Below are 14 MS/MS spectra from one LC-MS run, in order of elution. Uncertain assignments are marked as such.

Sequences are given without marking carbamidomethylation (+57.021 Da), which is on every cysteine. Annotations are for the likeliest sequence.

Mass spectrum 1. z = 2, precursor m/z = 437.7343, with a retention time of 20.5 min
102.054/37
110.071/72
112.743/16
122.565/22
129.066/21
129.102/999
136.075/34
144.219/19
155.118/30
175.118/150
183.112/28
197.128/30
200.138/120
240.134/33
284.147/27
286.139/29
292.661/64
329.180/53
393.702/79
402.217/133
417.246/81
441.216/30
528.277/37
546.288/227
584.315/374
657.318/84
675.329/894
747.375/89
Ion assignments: nothing assigned
Rank 1: unidentified
Measured neutral mass: 873.454 Da

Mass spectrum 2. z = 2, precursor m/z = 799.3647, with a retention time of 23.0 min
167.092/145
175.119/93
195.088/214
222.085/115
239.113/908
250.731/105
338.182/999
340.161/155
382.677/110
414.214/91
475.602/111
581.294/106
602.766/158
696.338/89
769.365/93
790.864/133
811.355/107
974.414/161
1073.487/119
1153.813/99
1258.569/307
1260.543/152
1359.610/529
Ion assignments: 175.119 -> y1, 338.182 -> y2, 696.338 -> y5, 811.355 -> y6, 974.414 -> y7, 1073.487 -> y8, 1258.569 -> y10, 1359.610 -> y11, 239.113 -> b2, 340.161 -> b3, 1260.543 -> b11, 769.365 -> b7-H2O
Rank 1: THTGQVYDDKDYR
Certainty: high, 99%
Modified residues: none; Theoretical neutral mass: 1596.7168 Da; Bond coverage: 8 of 12; Species: Homo sapiens; Measured neutral mass: 1596.715 Da

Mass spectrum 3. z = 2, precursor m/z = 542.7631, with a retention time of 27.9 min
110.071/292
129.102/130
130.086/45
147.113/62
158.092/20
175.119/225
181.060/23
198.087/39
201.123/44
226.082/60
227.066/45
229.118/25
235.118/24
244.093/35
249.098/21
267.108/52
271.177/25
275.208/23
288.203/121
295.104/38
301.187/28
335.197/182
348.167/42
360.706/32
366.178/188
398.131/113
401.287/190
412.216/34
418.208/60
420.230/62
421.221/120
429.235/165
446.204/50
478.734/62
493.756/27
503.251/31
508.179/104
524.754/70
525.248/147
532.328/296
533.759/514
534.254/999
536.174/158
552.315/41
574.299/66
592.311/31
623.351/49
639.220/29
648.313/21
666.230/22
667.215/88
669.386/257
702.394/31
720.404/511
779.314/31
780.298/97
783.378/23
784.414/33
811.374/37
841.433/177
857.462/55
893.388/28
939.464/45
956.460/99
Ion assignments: 175.119 -> y1, 288.203 -> y2, 401.287 -> y3, 532.328 -> y4, 669.386 -> y5, 335.197 -> y5++, 784.414 -> y6, 841.433 -> y7, 421.221 -> y7++, 956.460 -> y8, 478.734 -> y8++, 244.093 -> b2, 158.092 -> y1-NH3, 271.177 -> y2-NH3, 412.216 -> y7-H2O++, 226.082 -> b2-H2O, 227.066 -> b2-NH3, 398.131 -> b4-H2O, 536.174 -> b5-NH3, 666.230 -> b6-H2O, 667.215 -> b6-NH3, 779.314 -> b7-H2O, 780.298 -> b7-NH3, 893.388 -> b8-NH3, 533.759 -> precursor-H2O++, 534.254 -> precursor-NH3++, 110.071 -> Imm-H
Rank 1: QDGDHMIIR
Certainty: high, 99%
Modified residues: none; Theoretical neutral mass: 1083.5131 Da; Bond coverage: 8 of 8; Species: Homo sapiens; Measured neutral mass: 1083.512 Da

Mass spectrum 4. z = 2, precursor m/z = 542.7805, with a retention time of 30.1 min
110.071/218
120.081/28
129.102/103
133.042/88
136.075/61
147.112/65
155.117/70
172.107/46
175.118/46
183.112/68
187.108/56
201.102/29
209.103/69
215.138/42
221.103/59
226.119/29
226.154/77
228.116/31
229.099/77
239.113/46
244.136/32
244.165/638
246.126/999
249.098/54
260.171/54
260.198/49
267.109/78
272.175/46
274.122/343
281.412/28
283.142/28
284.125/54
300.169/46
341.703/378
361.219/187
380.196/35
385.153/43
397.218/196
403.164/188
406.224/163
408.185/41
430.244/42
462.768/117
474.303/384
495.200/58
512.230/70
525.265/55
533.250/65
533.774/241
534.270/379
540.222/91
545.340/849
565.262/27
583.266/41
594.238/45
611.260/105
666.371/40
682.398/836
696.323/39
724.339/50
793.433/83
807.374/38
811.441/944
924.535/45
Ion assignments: 260.171 -> y2, 361.219 -> y3, 474.303 -> y4, 545.340 -> y5, 682.398 -> y6, 341.703 -> y6++, 811.441 -> y7, 406.224 -> y7++, 462.768 -> y8++, 274.122 -> b2, 403.164 -> b3, 540.222 -> b4, 611.260 -> b5, 724.339 -> b6, 172.107 -> y1-NH3, 793.433 -> y7-H2O, 397.218 -> y7-H2O++, 385.153 -> b3-H2O, 807.374 -> b7-H2O, 133.042 -> a1, 246.126 -> a2, 512.230 -> a4, 583.266 -> a5, 533.774 -> precursor-H2O++, 534.270 -> precursor-NH3++, 209.103 -> internal HA, 215.138 -> internal LT, 239.113 -> internal EH-CO, 249.098 -> internal EH-H2O, 267.109 -> internal EH, 110.071 -> Imm-H
Rank 1: CLEHALTAR(me)
Certainty: fairly high, 85%
Alternatives: other - very low, 15%
Modified residues: methylation on R9; Theoretical neutral mass: 1083.5495 Da; Bond coverage: 7 of 8; Species: Homo sapiens; Measured neutral mass: 1083.546 Da

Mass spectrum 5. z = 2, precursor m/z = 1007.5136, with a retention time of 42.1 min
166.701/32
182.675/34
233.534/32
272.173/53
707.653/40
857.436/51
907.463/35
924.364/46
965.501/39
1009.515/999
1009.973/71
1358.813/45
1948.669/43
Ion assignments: nothing assigned
Rank 1: not identified
Measured neutral mass: 2013.013 Da

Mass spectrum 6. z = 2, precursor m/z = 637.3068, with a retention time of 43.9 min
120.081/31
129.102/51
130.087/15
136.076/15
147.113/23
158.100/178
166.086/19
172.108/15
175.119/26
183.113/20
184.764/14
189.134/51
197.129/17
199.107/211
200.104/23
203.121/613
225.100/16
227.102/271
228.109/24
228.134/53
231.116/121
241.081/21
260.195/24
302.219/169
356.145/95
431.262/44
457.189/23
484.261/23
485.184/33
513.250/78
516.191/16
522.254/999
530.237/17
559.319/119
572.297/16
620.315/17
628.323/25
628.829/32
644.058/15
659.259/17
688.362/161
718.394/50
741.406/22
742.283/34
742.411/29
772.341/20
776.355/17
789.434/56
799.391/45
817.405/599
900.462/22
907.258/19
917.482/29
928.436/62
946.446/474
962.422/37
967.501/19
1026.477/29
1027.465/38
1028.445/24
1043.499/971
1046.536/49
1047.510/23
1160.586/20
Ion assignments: 189.134 -> y1, 302.219 -> y2, 431.262 -> y3, 559.319 -> y4, 688.362 -> y5, 817.405 -> y6, 946.446 -> y7, 1043.499 -> y8, 522.254 -> y8++, 231.116 -> b2, 172.108 -> y1-NH3, 799.391 -> y6-H2O, 928.436 -> y7-H2O, 1026.477 -> y8-NH3, 513.250 -> y8-H2O++, 203.121 -> a2, 197.129 -> internal VP, 199.107 -> internal PE-CO, 227.102 -> internal PE, 356.145 -> internal PEE, 485.184 -> internal PEEE, 516.191 -> internal EEEQ
Rank 1: MVPEEEQELR(me)
Certainty: fairly high, 90%
Modified residues: methylation on R10; Theoretical neutral mass: 1272.6020 Da; Bond coverage: 8 of 9; Species: Homo sapiens; Measured neutral mass: 1272.599 Da

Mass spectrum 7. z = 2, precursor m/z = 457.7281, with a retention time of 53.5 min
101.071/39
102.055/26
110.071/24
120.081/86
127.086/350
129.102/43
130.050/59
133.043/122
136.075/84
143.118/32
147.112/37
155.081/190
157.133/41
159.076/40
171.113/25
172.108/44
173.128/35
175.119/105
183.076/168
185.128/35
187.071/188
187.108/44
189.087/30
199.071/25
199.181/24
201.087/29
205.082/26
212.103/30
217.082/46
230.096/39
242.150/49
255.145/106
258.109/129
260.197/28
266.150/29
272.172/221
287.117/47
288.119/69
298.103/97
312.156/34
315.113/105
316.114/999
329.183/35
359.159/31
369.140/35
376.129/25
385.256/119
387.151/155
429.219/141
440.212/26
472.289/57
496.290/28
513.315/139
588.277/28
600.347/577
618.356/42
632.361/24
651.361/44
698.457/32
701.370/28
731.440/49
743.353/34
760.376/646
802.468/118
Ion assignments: 175.119 -> y1, 272.172 -> y2, 385.256 -> y3, 513.315 -> y4, 600.347 -> y5, 760.376 -> y6, 429.219 -> y7++, 155.081 -> b2, 315.113 -> b3, 255.145 -> y2-NH3, 496.290 -> y4-NH3, 743.353 -> y6-NH3, 127.086 -> a2, 287.117 -> a3, 242.150 -> internal QL, 329.183 -> internal SQL, 376.129 -> internal CSQ, 101.071 -> Imm-Q, 133.043 -> Imm-C(cam)
Rank 1: GPCSQLPR
Certainty: high, 99%
Modified residues: only the fixed ones; Theoretical neutral mass: 913.4440 Da; Bond coverage: 7 of 7; Species: Homo sapiens; Measured neutral mass: 913.442 Da

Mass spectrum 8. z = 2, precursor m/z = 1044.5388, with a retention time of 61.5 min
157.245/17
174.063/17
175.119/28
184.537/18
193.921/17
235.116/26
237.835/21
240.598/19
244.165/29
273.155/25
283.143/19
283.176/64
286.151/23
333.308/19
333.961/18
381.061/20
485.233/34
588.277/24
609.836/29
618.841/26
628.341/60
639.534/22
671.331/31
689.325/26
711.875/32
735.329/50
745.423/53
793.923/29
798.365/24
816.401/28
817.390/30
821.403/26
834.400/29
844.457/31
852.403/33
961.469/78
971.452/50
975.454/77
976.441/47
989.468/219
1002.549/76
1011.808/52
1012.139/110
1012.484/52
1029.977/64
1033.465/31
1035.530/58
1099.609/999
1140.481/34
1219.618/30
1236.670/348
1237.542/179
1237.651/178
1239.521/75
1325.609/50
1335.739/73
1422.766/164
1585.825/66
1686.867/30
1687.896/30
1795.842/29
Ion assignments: 175.119 -> y1, 745.423 -> y6, 1002.549 -> y9, 1099.609 -> y10, 1236.670 -> y11, 618.841 -> y11++, 1335.739 -> y12, 1422.766 -> y13, 711.875 -> y13++, 1585.825 -> y14, 1686.867 -> y15, 852.403 -> b9, 989.468 -> b10, 609.836 -> y11-H2O++, 283.143 -> b4-H2O, 485.233 -> b6-H2O, 735.329 -> b8-H2O, 834.400 -> b9-H2O, 971.452 -> b10-H2O, 961.469 -> a10, 1035.530 -> precursor-H2O++
Rank 1: GSGVTTYSVHPGTVQSE(me)LVR
Certainty: very low, 35%
Alternatives: other - medium, 65%
Measured neutral mass: 2087.063 Da

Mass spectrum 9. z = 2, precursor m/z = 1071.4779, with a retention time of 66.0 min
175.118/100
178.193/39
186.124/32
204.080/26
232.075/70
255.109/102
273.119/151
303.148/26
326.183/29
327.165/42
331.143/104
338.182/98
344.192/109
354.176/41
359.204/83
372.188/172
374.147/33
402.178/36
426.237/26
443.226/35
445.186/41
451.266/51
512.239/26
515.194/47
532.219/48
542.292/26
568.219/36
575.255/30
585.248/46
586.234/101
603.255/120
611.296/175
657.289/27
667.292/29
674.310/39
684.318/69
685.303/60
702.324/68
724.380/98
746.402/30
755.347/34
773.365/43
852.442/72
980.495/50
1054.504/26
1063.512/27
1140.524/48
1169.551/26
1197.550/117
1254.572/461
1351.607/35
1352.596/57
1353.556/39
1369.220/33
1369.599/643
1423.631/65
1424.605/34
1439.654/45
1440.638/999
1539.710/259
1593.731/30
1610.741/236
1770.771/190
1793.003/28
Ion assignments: 175.118 -> y1, 338.182 -> y2, 451.266 -> y3, 611.296 -> y4, 724.380 -> y5, 852.442 -> y6, 980.495 -> y7, 1140.524 -> y8, 1197.550 -> y9, 1254.572 -> y10, 1369.599 -> y11, 685.303 -> y11++, 1440.638 -> y12, 1539.710 -> y13, 1610.741 -> y14, 1770.771 -> y15, 273.119 -> b3, 372.188 -> b4, 532.219 -> b5, 603.255 -> b6, 702.324 -> b7, 773.365 -> b8, 255.109 -> b3-H2O, 354.176 -> b4-H2O, 515.194 -> b5-NH3, 585.248 -> b6-H2O, 586.234 -> b6-NH3, 684.318 -> b7-H2O, 755.347 -> b8-H2O, 344.192 -> a4, 204.080 -> internal CA-CO, 232.075 -> internal CA, 331.143 -> internal VCA, 374.147 -> internal NVC, 402.178 -> internal QLC, 445.186 -> internal NVCA
Rank 1: GTNVCAVAN(deam)GGCQQLCLYR
Certainty: high, 99%
Modified residues: deamidation on N9; Theoretical neutral mass: 2140.9452 Da; Bond coverage: 16 of 18; Species: Homo sapiens; Measured neutral mass: 2140.941 Da

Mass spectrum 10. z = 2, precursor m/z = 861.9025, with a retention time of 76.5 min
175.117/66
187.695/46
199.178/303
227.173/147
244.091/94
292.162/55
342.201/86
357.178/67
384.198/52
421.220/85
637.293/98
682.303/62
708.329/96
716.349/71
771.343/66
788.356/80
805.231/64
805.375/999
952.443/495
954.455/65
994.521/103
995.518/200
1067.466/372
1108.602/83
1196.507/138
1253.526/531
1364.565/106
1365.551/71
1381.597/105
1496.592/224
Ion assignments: 175.117 -> y1, 637.293 -> y5, 708.329 -> y6, 805.375 -> y7, 952.443 -> y8, 1067.466 -> y9, 1196.507 -> y10, 1253.526 -> y11, 1381.597 -> y12, 1496.592 -> y13, 227.173 -> b2, 342.201 -> b3, 771.343 -> b7, 788.356 -> y7-NH3, 1364.565 -> y12-NH3, 682.303 -> y12-H2O++, 199.178 -> a2, 244.091 -> internal DQ
Rank 1: ILDQGEDFPASE(me)MTR
Certainty: medium, 70%
Alternatives: ILDQGEDFPASEMTR(me) - very low, 15%; other - very low, 15%
The site of the modification is ambiguous.
Species: Homo sapiens; Measured neutral mass: 1721.790 Da

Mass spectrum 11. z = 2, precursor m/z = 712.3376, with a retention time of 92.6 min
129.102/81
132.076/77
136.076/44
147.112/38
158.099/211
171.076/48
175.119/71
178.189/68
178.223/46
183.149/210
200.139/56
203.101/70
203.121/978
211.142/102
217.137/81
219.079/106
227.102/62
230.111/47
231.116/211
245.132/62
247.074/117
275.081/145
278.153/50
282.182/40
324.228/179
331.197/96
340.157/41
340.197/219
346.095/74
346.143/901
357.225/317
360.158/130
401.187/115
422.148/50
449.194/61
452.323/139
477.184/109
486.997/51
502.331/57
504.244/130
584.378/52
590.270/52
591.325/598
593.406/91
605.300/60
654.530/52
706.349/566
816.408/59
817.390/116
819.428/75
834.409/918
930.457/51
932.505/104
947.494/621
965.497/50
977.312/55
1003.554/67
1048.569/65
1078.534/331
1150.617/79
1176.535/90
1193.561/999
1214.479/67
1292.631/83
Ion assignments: 357.225 -> y3, 591.325 -> y5, 706.349 -> y6, 834.409 -> y7, 947.494 -> y8, 1078.534 -> y9, 1193.561 -> y10, 1292.631 -> y11, 231.116 -> b2, 346.143 -> b3, 477.184 -> b4, 590.270 -> b5, 340.197 -> y3-NH3, 817.390 -> y7-NH3, 1176.535 -> y10-NH3, 203.121 -> a2, 217.137 -> internal ML-CO, 219.079 -> internal DM-CO, 245.132 -> internal ML, 247.074 -> internal DM, 360.158 -> internal DML
Rank 1: MVDMLQDSFPAR(me)
Certainty: low, 50%
Alternatives: other - low, 50%
Measured neutral mass: 1422.661 Da

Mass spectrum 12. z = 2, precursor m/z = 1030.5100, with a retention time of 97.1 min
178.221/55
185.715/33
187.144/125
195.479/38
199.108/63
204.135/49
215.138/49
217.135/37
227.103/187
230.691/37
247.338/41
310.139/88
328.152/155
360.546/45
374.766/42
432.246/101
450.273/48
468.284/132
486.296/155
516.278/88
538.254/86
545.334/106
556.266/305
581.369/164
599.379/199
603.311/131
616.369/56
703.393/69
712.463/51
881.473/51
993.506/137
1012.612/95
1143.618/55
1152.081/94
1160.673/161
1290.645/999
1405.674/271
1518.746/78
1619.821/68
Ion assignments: 516.278 -> y4, 603.311 -> y5, 993.506 -> y8, 1290.645 -> y11, 1405.674 -> y12, 1518.746 -> y13, 1619.821 -> y14, 215.138 -> b2, 187.144 -> a2, 199.108 -> internal PE-CO, 227.103 -> internal PE, 310.139 -> internal PET-H2O, 328.152 -> internal PET, 556.266 -> internal PETLD
Rank 1: TLPETLDPAEYNISPE(me)TR
Certainty: very low, 30%
Alternatives: TLPETLDPAEYNISPETR(me) - very low, 10%; other - low, 60%
The site of the modification is ambiguous.
Measured neutral mass: 2059.005 Da

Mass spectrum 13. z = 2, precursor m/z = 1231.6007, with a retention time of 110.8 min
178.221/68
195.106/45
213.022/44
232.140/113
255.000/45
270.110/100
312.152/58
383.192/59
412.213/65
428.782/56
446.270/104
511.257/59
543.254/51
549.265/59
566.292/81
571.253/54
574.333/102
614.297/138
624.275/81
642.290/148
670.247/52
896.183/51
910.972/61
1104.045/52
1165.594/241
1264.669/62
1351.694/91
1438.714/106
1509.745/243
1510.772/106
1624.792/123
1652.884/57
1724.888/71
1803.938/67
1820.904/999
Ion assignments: 232.140 -> y2, 446.270 -> y4, 574.333 -> y5, 1165.594 -> y10, 1264.669 -> y11, 1351.694 -> y12, 1438.714 -> y13, 1509.745 -> y14, 1624.792 -> y15, 1820.904 -> y17, 910.972 -> y17++, 642.290 -> b7, 624.275 -> b7-H2O, 614.297 -> a7, 270.110 -> internal GPD, 312.152 -> internal PVD, 383.192 -> internal PDGL
Rank 1: AMGPDGLPVDASSVSNNYIQTLGR
Certainty: fairly high, 90%
Modified residues: none; Theoretical neutral mass: 2461.1907 Da; Bond coverage: 10 of 23; Species: Homo sapiens; Measured neutral mass: 2461.187 Da

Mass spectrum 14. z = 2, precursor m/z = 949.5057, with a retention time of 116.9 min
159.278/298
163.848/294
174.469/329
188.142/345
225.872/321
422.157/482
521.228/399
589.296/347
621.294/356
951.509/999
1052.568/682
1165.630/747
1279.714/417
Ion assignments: 951.509 -> y8, 1052.568 -> y9, 1165.630 -> y10, 422.157 -> b3, 521.228 -> b4
Rank 1: EYEVVILTPLLCSHPK
Certainty: fairly high, 90%
Modified residues: only the fixed ones; Theoretical neutral mass: 1897.0019 Da; Bond coverage: 5 of 15; Species: Homo sapiens; Measured neutral mass: 1896.997 Da

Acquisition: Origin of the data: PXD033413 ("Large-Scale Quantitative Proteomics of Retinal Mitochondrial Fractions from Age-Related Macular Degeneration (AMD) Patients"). Sample species: Homo sapiens. Label-free quantitative proteomics of organelle (mitochondria)-enriched fractions of retinal pigment epithelium from human donor eyes, comparing donors without AMD (Minnesota Grading System stage 1) with donors with early AMD (stage 2). The aim is to find dysregulation of the RPE mitochondrial proteome during the transition from healthy aging to early AMD. Recorded for this sample: material: retinal pigment epithelium, organelle-enriched fraction; clinical group: early AMD (Minnesota Grading System stage 2). Protease: trypsin. Data were collected on Orbitrap Fusion Lumos.